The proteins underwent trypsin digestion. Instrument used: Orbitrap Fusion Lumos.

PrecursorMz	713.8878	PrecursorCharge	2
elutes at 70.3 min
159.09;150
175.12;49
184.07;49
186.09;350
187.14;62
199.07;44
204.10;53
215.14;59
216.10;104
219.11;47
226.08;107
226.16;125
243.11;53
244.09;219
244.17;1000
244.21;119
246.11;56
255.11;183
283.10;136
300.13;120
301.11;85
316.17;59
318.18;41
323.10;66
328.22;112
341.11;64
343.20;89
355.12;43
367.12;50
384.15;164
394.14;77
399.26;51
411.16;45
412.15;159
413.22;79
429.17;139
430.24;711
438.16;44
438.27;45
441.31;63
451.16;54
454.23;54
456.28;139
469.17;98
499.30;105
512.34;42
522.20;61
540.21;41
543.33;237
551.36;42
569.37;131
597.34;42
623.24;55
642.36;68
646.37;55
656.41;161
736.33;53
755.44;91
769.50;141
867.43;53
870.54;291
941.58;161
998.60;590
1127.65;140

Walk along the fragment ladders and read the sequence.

The precursor sits at m/z 713.8878 with charge 2+, so the neutral mass is 1425.761 Da.

The y-ion series, read from the C-terminus, with a start of 19.018 (water plus a proton):
y2 244.17: +225.15 = a mass that would fit K + P
y3 430.24: +186.07 = W
y4 543.33: +113.09 = L/I
y5 656.41: +113.08 = L/I
y6 769.50: +113.09 = L/I
y7 870.54: +101.04 = T
y8 941.58: +71.04 = A
y9 998.60: +57.02 = G
y10 1127.65: +129.05 = E
End of the y ladder to MH+: 299.12 = a gap that this step does not resolve

b ions: N-terminus first, starting mass one proton (1.007):
b(n) 186.09: +185.08 = a mass that would fit A + N, or G + Q
b(n) 300.13: +114.04 = N
b(n) 429.17: +129.04 = E

So far the sequence reads [185.08 Da]NEGATLLLW[225.15 Da], with masses in place of the unread parts. I and L are not distinguished.

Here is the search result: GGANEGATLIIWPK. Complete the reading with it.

Gap 185.08 -> GGA (185.080)
Gap 225.15 -> PK (225.148)
The peptide's calculated mass is 1425.762 Da.

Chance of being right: 99%
Labelled peaks:
m/z 244.17: y2
m/z 430.24: y3
m/z 543.33: y4
m/z 656.41: y5
m/z 769.50: y6
m/z 870.54: y7
m/z 941.58: y8
m/z 998.60: y9
m/z 1127.65: y10
m/z 186.09: b3
m/z 300.13: b4
m/z 429.17: b5
m/z 226.16: y2-H2O
m/z 413.22: y3-NH3
m/z 283.10: b4-NH3
m/z 411.16: b5-H2O
m/z 412.15: b5-NH3
m/z 469.17: b6-NH3
m/z 540.21: b7-NH3
m/z 867.43: b10-NH3
m/z 187.14: int. TL-CO
m/z 215.14: int. TL
m/z 216.10: int. NE-CO
m/z 226.08: int. NE-H2O
m/z 243.11: int. GAN
m/z 244.09: int. NE
m/z 301.11: int. NEG
m/z 328.22: int. TLI
m/z 343.20: int. GATL
m/z 399.26: int. ATLI
m/z 441.31: int. TLII
m/z 159.09: imm(W)